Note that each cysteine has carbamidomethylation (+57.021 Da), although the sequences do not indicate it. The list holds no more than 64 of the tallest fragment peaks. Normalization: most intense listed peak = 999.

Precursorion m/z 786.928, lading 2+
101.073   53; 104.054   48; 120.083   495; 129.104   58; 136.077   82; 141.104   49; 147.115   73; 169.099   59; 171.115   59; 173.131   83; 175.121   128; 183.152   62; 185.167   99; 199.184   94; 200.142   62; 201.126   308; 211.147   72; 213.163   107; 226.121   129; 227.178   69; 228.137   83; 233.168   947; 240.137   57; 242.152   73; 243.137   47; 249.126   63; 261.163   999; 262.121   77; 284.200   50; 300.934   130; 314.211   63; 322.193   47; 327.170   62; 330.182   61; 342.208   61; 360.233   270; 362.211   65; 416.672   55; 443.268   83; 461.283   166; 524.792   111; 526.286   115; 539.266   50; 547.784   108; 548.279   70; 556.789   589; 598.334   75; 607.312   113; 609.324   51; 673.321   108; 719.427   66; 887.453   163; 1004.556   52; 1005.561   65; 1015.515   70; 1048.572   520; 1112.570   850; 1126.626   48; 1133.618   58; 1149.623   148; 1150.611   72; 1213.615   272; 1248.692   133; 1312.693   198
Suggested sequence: FIVTPQTIM[Oxidation]GFFR (99%)
Modifications: oxidation on M9; Molecular formula: C75H113N17O18S; Calculated monoisotopic mass: 1571.8170 Da; Intensity explained: 79%; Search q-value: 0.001; Protein match: Protein translocase subunit SecY (secY, A0AAW9JRQ6); Residues: 276-288; Organism: Carnobacterium maltaromaticum; Neutral mass: 1571.841 Da; Specificity: one end was not made by the enzyme
Fragment assignments: 101.07 [Imm-Q]; 104.05 [Imm-M]; 120.08 [Imm-F]; 173.13 [int(VT-CO)]; 175.12 [y_1]; 185.17 [int(IV-CO)]; 201.13 [int(VT)]; 213.16 [int(IV)]; 226.12 [int(PQ)]; 233.17 [a_2]; 261.16 [b_2]; 314.21 [int(IVT)]; 322.19 [y_2]; 327.17 [int(TPQ)]; 360.23 [b_3]; 443.27 [b_4-H2O]; 461.28 [b_4]; 524.79 [y_9-CH4SO^2+]; 526.29 [y_4]; 547.78 [y_9-H2O^2+]; 548.28 [y_9-NH3^2+]; 556.79 [y_9^2+]; 607.31 [y_10^2+]; 609.32 [y_5-CH4SO]; 673.32 [y_5]; 887.45 [y_7]; 1015.52 [y_8]; 1048.57 [y_9-CH4SO]; 1112.57 [y_9]; 1149.62 [y_10-CH4SO]; 1213.62 [y_10]; 1248.69 [y_11-CH4SO]; 1312.69 [y_11]

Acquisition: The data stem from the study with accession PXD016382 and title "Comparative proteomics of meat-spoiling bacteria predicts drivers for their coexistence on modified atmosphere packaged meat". Conditions of this sample: material: bacterial cells; medium: meat simulation medium; time: exponential growth phase. The digesting enzyme was trypsin. Fragmentation: HCD; instrument: Q Exactive HF-X.